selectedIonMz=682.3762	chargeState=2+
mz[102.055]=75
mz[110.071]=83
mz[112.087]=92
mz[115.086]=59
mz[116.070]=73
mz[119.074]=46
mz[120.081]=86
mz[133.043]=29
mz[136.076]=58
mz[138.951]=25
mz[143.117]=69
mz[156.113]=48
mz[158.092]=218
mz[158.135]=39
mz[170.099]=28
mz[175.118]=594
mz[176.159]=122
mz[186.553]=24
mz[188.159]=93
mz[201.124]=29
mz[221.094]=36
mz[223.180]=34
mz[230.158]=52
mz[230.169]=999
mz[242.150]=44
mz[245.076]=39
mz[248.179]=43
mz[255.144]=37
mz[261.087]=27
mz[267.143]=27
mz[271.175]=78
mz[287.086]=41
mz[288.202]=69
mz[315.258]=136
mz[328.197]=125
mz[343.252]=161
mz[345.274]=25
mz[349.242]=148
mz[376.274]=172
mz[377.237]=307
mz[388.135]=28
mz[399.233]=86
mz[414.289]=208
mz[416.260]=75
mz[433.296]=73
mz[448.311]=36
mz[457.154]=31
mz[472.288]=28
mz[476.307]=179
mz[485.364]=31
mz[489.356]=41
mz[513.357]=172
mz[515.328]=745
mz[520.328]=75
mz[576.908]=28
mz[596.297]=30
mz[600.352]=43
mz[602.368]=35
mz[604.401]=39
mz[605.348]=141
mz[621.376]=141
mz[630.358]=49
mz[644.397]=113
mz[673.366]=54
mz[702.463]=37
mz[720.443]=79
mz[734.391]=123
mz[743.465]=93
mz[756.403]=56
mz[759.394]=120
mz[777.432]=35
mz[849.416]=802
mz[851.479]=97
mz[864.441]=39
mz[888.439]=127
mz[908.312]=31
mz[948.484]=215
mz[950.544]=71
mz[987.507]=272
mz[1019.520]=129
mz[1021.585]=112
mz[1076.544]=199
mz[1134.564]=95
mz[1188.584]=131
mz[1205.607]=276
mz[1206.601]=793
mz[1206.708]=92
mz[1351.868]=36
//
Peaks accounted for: 102.055 imm E; 112.087 imm R-NH3; 120.081 imm F; 158.092 y1-NH3; 175.118 y1; 230.169 cleaved tag; 242.150 int. AGL; 245.076 int. ED; 271.175 y2-NH3; 288.202 y2; 328.197 y3-NH3; 349.242 a1; 377.237 b1; 399.233 y4-NH3; 416.260 y4; 448.311 a2; 476.307 b2; 515.328 y5; 605.348 b3; 630.358 y6; 673.366 prec-H2O^2+; 734.391 b4; 759.394 y7; 849.416 b5; 888.439 y8; 948.484 b6; 987.507 y9; 1019.520 b7; 1076.544 b8
Sequences that fit:
* [+229.1629]-FVEEDVAGLR (confident)
Modifications: a TMT 6/10/11-plex tag on the N-terminus; Share of listed intensity explained: 56%; Bonds covered: 9 of 9; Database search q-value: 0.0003; Order not shown by the fragments: none

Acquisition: The sample material stems from Nematostella vectensis. Sample conditions: material: decellularized mesoglea (extracellular matrix). Peptides were generated by digestion with trypsin. Source instrument: Q Exactive.